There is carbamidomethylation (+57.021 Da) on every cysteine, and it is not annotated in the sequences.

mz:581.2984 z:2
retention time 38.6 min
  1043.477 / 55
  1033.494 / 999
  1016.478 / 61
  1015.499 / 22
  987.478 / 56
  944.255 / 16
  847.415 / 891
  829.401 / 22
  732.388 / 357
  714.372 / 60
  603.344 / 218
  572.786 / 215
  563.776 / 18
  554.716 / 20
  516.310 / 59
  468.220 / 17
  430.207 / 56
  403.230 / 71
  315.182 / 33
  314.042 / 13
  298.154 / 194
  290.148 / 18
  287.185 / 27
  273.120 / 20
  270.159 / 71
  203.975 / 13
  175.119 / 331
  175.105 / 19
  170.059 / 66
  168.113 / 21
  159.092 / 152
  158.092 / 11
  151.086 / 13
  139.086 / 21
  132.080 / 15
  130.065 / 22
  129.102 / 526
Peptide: KWDESLLN(deam)R
Confidence: almost certain
Chemical formula: C51H80N14O17
Organism: Homo sapiens
Residues the ladder does not order: none
Peak assignments:
* 175.119 = y1
* 290.148 = y2
* 403.230 = y3
* 516.310 = y4
* 603.344 = y5
* 732.388 = y6
* 847.415 = y7
* 1033.494 = y8
* 315.182 = b2
* 430.207 = b3
* 987.478 = b8
* 158.092 = y1-NH3
* 273.120 = y2-NH3
* 714.372 = y6-H2O
* 829.401 = y7-H2O
* 298.154 = b2-NH3
* 287.185 = a2
* 572.786 = precursor-NH3²⁺
* 159.092 = W immonium

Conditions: organism=Homo sapiens. The protein sample was treated with trypsin for digestion. These are HCD spectra.